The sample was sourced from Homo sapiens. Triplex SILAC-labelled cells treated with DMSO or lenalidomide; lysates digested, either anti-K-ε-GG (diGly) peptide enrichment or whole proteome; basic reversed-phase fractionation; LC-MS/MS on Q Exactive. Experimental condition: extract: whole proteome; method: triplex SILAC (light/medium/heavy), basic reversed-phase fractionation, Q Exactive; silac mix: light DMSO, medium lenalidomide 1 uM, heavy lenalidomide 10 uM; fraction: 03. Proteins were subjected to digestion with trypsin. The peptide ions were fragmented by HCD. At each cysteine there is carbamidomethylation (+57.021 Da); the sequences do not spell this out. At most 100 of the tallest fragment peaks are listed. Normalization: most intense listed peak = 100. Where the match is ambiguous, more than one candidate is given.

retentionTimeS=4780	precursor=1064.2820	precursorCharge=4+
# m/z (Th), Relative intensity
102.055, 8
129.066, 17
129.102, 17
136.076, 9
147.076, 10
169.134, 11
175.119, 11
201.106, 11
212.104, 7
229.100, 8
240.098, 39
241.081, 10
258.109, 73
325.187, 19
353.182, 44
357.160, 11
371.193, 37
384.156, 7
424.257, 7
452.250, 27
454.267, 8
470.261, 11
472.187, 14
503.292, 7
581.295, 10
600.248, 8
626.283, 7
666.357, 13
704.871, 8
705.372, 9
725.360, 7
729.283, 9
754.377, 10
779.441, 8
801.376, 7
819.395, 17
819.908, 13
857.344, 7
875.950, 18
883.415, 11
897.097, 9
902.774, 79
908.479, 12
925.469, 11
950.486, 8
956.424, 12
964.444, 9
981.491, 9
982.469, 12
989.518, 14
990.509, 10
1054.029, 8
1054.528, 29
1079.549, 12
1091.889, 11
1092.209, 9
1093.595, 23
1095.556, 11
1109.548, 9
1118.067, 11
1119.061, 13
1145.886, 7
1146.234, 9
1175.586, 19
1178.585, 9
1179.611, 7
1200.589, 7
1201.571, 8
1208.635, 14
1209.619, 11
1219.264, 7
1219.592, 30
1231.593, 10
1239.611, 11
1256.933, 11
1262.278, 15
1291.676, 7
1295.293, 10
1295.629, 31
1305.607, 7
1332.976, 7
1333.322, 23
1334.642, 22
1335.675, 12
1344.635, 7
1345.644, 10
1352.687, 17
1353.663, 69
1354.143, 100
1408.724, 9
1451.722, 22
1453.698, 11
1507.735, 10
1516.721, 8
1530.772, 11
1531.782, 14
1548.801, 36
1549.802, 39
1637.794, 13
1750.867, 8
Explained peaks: 175.119 (y1 +R), 503.292 (y4 +NTI), 666.357 (y5 +Y), 779.441 (y6 +I), 908.479 (y7 +E), 1093.595 (y9 +GK), 1208.635 (y10 +D), 1408.724 (y12 +TV), 704.871 (y12++), 1637.794 (y14 +ND), 1750.867 (y15 +L), 875.950 (y15++), 925.469 (y16++ +V), 989.518 (y17++ +Q), 1054.029 (y18++ +E), 1118.067 (y19++ +Q), 1175.586 (y20++ +D), 1239.611 (y21++ +Q), 1353.663 (y23++ +PM), 902.774 (y23+++), 1451.722 (y25++ +PV), 1145.886 (y29+++), 1219.264 (y31+++ +GY), 1262.278 (y32+++ +E), 1295.293 (y33+++ +V), 1332.976 (y34+++ +I), 258.109 (b2 +EQ), 371.193 (b3 +I), 470.261 (b4 +V), 819.395 (b7 +EGY), 982.469 (b8 +Y), 1095.556 (b9 +L), 1352.687 (b11 +KE), 725.360 (b12++ +P), 1548.801 (b13 +V), 1109.548 (y19-NH3++), 1344.635 (y23-H2O++), 1507.735 (y26-NH3++), 240.098 (b2-H2O), 241.081 (b2-NH3), 353.182 (b3-H2O), 452.250 (b4-H2O), 581.295 (b5-H2O), 801.376 (b7-H2O), 964.444 (b8-H2O), 1334.642 (b11-H2O), 1530.772 (b13-H2O), 1531.782 (b13-NH3), 102.055 (a1), 201.106 (int(PM-CO)), 229.100 (int(PM)), 357.160 (int(PMQ)), 384.156 (int(GYY)), 454.267 (int(KEPV)), 472.187 (int(PMQD)), 600.248 (int(PMQDQ)), 729.283 (int(PMQDQE)), 136.076 (immonium Y), 705.372 (y12++ M+1), 1219.592 (y31+++ M+1), 1295.629 (y33+++ M+1), 1549.802 (b13 M+1)
Peptide candidates: {"EQIVEGYYLKEPVPMQDQEQVLNDTVDGKEIYNTIR": "99%"}
Error: +3.5 ppm
Explained intensity: 68%
Bonds covered: 26 of 35